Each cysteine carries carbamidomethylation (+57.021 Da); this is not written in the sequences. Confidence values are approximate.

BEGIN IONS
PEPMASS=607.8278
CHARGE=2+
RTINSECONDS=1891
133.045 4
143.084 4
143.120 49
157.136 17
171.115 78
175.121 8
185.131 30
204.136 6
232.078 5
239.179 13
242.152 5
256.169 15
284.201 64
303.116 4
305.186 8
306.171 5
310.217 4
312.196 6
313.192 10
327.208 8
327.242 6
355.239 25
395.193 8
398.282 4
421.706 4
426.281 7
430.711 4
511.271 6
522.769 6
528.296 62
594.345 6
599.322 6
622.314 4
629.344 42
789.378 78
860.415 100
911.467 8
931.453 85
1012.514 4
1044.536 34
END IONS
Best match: AVLAACTPQQR
Probability correct: 0.99
Explained intensity: 90%; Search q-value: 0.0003; Protein: ADP-dependent (S)-NAD(P)H-hydrate dehydratase (nnrD, A0AAW8RDM8)
Ions assigned:
133.045: imm C(cam)
143.084: int AA
143.120: a2
157.136: int LA-CO
171.115: b2
175.121: y1
185.131: int LA
232.078: int AC
256.169: int LAA
284.201: b3
303.116: int AAC
306.171: y5-H2O(2+)
327.242: a4
355.239: b4
395.193: y6(2+)
398.282: a5
421.706: y7-H2O(2+)
426.281: b5
430.711: y7(2+)
511.271: y4-NH3
522.769: y9(2+)
528.296: y4
629.344: y5
789.378: y6
860.415: y7
931.453: y8
1044.536: y9

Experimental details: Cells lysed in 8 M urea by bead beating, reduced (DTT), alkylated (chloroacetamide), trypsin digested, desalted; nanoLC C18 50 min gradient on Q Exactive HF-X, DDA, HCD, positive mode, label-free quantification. Sample details: material: bacterial cells; medium: meat simulation medium; time: exponential growth phase. Enzyme: trypsin. Data were collected with HCD fragmentation on Q Exactive HF-X.